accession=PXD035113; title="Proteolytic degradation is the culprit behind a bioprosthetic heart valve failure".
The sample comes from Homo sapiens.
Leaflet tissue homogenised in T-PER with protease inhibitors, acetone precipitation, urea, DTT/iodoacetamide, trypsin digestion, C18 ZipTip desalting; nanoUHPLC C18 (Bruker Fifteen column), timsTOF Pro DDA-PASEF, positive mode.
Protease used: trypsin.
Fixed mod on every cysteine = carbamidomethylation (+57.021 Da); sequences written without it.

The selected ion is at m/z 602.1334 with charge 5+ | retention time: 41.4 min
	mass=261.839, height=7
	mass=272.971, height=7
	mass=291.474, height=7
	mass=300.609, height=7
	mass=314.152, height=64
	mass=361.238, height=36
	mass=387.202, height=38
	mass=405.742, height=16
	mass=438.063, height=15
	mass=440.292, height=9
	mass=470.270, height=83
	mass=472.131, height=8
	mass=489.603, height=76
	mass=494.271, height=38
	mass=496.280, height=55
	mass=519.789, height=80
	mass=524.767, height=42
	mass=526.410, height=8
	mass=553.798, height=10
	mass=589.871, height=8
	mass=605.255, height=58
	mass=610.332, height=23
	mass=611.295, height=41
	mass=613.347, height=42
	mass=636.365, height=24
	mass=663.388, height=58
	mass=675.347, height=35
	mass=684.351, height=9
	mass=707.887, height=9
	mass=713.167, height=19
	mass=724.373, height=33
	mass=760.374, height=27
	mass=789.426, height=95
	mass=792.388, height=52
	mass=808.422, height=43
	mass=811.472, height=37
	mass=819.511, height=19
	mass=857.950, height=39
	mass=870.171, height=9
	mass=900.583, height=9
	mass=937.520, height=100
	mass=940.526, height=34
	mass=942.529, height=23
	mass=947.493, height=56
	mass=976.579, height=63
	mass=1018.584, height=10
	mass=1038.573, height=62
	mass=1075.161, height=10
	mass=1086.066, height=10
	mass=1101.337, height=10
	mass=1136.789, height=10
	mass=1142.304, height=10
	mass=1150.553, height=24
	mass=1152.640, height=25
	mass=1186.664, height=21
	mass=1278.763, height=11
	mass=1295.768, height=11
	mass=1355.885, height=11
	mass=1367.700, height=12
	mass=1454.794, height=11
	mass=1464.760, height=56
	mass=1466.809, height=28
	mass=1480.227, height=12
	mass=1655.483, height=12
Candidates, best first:
#1 LLSHCLLVTLAAHLPAE(-h2o)FTPAVHASLDK: very low, 35%
Precursor neutral mass: 3005.631 Da
Fragment ions:
937.520 → y9
1038.573 → y10
519.789 → y10^2+
1367.700 → y13
684.351 → y13^2+
1464.760 → y14
789.426 → y15^2+
857.950 → y16^2+
611.295 → b5
724.373 → b6
675.347 → y13-H2O^2+
811.472 → b15-H2O^2+